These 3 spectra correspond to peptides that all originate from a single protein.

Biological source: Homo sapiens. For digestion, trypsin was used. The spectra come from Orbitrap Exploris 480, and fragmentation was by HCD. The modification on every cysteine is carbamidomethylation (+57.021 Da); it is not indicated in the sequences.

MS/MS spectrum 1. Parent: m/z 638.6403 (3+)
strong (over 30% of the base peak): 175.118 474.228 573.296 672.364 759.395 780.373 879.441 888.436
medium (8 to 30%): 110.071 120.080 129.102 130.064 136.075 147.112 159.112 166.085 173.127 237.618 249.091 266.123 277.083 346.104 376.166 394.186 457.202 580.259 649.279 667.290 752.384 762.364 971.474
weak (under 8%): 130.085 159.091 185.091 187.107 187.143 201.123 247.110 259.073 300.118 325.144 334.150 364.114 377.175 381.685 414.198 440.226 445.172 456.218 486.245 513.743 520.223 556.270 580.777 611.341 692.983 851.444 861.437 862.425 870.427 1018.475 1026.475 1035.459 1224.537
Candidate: HQQWSLVM[+15.9949]ESVVPSDR
Posterior probability: 0.99
Peak assignments: Imm-H at 110.071, Imm-W at 159.091, internal SV-CO at 159.112, internal SL-CO at 173.127, y1 at 175.118, internal PS at 185.091, internal SV at 187.107, internal SL at 201.123, y4^2+ at 237.618, internal VM[+15.9949] at 247.110, internal M[+15.9949]E-CO at 249.091, internal M[+15.9949]E-H2O at 259.073, b2 at 266.123, internal M[+15.9949]E at 277.083, internal PSD at 300.118, b5-H2O^2+ at 325.144, b5^2+ at 334.150, internal M[+15.9949]ES-H2O at 346.104, internal M[+15.9949]ES at 364.114, b3-H2O at 376.166, y3 at 377.175, b6-H2O^2+ at 381.685, b7^2+ at 440.226, y4-H2O at 456.218, y4-NH3 at 457.202, y4 at 474.228, b8^2+ at 513.743, y5-NH3 at 556.270, y5 at 573.296, b4 at 580.259, b5-H2O at 649.279, b5 at 667.290, y6 at 672.364, a6 at 752.384, y7 at 759.395, b6-H2O at 762.364, b6 at 780.373, a7 at 851.444, b7-H2O at 861.437, y8-H2O at 870.427, b7 at 879.441, y8 at 888.436, y9-CH4SO at 971.474, b8 at 1026.475, b10-H2O at 1224.537

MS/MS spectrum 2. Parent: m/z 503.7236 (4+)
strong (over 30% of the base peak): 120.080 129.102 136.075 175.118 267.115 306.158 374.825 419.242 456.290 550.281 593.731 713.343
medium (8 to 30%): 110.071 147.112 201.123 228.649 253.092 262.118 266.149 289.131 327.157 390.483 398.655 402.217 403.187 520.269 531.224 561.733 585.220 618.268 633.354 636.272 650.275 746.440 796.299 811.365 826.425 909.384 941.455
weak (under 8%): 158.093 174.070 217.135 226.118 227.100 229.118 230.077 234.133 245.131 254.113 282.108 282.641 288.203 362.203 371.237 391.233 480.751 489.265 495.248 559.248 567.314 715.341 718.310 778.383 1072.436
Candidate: M[+15.9949]DKPANCTHDLYMIMR
Posterior probability: 0.99
Peak assignments: Imm-H at 110.071, Imm-Y at 136.075, y1-NH3 at 158.093, y1 at 175.118, internal DL-CO at 201.123, internal MI-CO at 217.135, internal DL at 229.118, internal MI at 245.131, internal HD at 253.092, y2-NH3 at 289.131, y2 at 306.158, y3-NH3 at 402.217, y3 at 419.242, y4 at 550.281, b5 at 559.248, b10-NH3^2+ at 585.220, b10^2+ at 593.731, b11^2+ at 650.275, y5 at 713.343, y11-H2O^2+ at 718.310, y13^2+ at 811.365, y6 at 826.425, y7 at 941.455

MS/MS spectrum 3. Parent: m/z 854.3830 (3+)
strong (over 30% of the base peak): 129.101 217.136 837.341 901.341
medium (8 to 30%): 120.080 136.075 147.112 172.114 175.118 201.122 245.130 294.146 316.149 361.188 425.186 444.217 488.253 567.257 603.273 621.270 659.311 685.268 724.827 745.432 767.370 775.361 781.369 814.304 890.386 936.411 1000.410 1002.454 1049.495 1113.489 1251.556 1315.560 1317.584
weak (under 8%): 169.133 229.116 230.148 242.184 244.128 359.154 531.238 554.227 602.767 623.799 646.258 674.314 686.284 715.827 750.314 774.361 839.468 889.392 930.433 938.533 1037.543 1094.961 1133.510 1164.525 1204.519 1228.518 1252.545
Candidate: MLKDDATDKDLSDLVSEMEMM[+15.9949]K
Posterior probability: 0.95
Peak assignments: y1-H2O at 129.101, y1 at 147.112, internal LS at 201.122, a2 at 217.136, internal DL at 229.116, y2-CH4SO at 230.148, internal LK at 242.184, internal KD at 244.128, b2 at 245.130, y2 at 294.146, internal DLS at 316.149, internal KDD at 359.154, y3-CH4SO at 361.188, y3 at 425.186, b4 at 488.253, y4 at 554.227, b10^2+ at 567.257, b5 at 603.273, y5-CH4SO at 621.270, b11^2+ at 623.799, b6 at 674.314, y5 at 685.268, b13-H2O^2+ at 715.827, b13^2+ at 724.827, y6-CH4SO at 750.314, b7 at 775.361, b14^2+ at 781.369, y6 at 814.304, y7-CH4SO at 837.341, b8 at 890.386, y7 at 901.341, b17-NH3^2+ at 930.433, y8-CH4SO at 936.411, y8 at 1000.410, y9-CH4SO at 1049.495, y19^2+ at 1094.961, y9 at 1113.489, b10 at 1133.510, y10-CH4SO at 1164.525, y10 at 1228.518, y11-CH4SO at 1251.556, y11 at 1315.560

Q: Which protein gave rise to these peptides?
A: Fibroblast growth factor receptor 3 (FGFR3, P22607).

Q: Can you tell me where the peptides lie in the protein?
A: HQQWSLVMESVVPSDR (208-223), MLKDDATDKDLSDLVSEMEMMK (509-530), MDKPANCTHDLYMIMR (713-728).

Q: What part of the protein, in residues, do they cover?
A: Residue count: 54 covered of 806 total (7%).